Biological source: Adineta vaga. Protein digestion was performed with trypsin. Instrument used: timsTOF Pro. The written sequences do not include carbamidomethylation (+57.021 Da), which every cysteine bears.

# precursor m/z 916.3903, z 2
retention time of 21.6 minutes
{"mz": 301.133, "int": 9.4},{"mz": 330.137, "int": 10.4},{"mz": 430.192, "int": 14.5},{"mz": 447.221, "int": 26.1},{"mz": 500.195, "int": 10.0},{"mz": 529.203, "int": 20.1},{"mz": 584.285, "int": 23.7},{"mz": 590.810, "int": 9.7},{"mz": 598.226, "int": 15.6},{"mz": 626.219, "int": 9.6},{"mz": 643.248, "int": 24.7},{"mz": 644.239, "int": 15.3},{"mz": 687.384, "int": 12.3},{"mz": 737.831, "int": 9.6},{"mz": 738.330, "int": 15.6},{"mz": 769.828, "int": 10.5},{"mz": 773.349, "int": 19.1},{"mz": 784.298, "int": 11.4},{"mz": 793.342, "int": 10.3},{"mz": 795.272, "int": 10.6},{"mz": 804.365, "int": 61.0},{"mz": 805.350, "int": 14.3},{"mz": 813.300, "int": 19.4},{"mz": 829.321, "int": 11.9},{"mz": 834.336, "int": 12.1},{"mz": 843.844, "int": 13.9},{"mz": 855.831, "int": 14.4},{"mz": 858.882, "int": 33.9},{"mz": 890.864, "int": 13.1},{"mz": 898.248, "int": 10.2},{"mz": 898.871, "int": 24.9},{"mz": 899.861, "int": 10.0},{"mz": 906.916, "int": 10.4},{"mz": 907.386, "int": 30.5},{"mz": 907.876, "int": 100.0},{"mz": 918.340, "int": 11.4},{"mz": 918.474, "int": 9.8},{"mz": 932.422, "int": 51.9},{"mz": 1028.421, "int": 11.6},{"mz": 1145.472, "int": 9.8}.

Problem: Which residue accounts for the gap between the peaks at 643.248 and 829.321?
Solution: That is a gap of 186.073, so it matches tryptophan (W) (residue mass 186.079).

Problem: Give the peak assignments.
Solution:
  301.13 internal NW
  430.19 y(4)-NH3
  447.22 y(4)
  529.20 b(7)
  584.29 y(5)
  626.22 b(8)-NH3
  643.25 b(8)
  737.83 y(13)(2+)
  738.33 y(13)(2+) isotope
  773.35 y(14)(2+)
  793.34 y(15)-NH3(2+)
  804.37 y(7)
  829.32 b(9)
  834.34 b(17)-H2O(2+)
  858.88 y(17)(2+)
  907.39 precursor-H2O(2+)
  907.88 precursor-NH3(2+)
  932.42 y(8)
  1028.42 b(11)

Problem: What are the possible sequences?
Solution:
#1 DGGGAGNNWAQGYHQGDK [firm]

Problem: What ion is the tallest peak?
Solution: The ion at m/z 907.876 is precursor-NH3(2+), corresponding to the whole peptide after loss of ammonia.

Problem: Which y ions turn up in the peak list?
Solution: y4, y5, y7, y8, y13, y14 and y17.

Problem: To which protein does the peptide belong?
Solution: Tubulin gamma chain (XAT740_LOCUS27147, A0A815BBH7, Adineta ricciae), residues 96 to 113; it is shared, with other genes numbering 4.